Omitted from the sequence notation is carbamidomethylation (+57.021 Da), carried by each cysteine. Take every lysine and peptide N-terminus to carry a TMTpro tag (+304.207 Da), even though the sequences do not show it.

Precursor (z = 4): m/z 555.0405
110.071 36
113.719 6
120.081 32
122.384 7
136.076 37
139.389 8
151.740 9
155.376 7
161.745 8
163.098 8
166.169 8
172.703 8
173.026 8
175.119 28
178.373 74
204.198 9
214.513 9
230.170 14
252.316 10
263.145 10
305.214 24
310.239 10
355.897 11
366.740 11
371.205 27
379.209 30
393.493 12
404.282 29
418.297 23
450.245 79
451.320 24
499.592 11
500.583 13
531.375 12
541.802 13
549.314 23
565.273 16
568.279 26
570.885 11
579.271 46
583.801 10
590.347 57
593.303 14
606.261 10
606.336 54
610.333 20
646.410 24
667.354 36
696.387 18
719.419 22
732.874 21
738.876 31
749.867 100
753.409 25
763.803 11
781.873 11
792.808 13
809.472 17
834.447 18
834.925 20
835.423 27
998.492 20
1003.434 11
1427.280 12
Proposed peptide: VADYMNHLIDIGVAGFR and a sodium ion in place of a proton (+21.982 Da), position not fixed by the fragments
Probability: 0.90
Assigned peaks:
b10^2 749.867
y4 450.245
b3 590.347
y6 606.336
imm. Y 136.076
y12^2 667.354
imm. H 110.071
imm. F 120.081
y3 379.209
b1 404.282
y1 175.119
b12^2 iso1 835.423
b7^2 568.279
b4 753.409
whole tag 305.214
y5 549.314
y7 719.419
y13^2 732.874
b6 998.492
b12^2 834.925
y11^2 610.333
y10^2 541.802

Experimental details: The biological source of the sample is Mus musculus. Pancreas ground under liquid nitrogen, lysed with SDC, S-trap tryptic digestion, TMTpro 16-plex labelling, Fe-NTA phosphopeptide enrichment, nanoLC Orbitrap Fusion Lumos with FAIMS, DDA hrMS2. Sample conditions: material: pancreas tissue; extract: phosphopeptide enrichment (Fe-NTA). Cleaved with trypsin. Instrument and fragmentation method: Orbitrap Fusion Lumos, HCD.